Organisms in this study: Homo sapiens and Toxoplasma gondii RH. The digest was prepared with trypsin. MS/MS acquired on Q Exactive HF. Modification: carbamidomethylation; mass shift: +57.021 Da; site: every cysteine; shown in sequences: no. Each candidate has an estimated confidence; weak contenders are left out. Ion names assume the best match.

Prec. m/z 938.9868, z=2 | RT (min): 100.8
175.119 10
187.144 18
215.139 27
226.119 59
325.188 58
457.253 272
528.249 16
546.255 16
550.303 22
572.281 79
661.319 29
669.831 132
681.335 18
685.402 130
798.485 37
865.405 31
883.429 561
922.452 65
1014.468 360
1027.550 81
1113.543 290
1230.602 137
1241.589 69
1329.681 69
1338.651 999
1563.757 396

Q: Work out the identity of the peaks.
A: y1+ at 175.119; y4+ at 457.253; y5+ at 572.281; y8+ at 883.429; y9+ at 1014.468; y10+ at 1113.543; y11+ at 1241.589; y12+ at 1338.651; y12++ at 669.831; y14+ at 1563.757; b2+ at 215.139; y12-NH3++ at 661.319; a2+ at 187.144; PQ internal at 226.119; VPQ internal at 325.188; PQPQV internal at 550.303; PQPQVM internal at 681.335

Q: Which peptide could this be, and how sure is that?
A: TLVPQPQVMPVDDPQGR
Reliability: almost certain, 99%
Could also be: -

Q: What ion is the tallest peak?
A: m/z: 1338.651 | Ion: y12+ | Description: the last 12 residues (PQVMPVDDPQGR), charge 1+

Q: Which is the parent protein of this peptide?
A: Signal recognition particle subunit SRP68 (BN1205_076480, A0A0F7UWW5, Toxoplasma gondii), residues 534 to 550.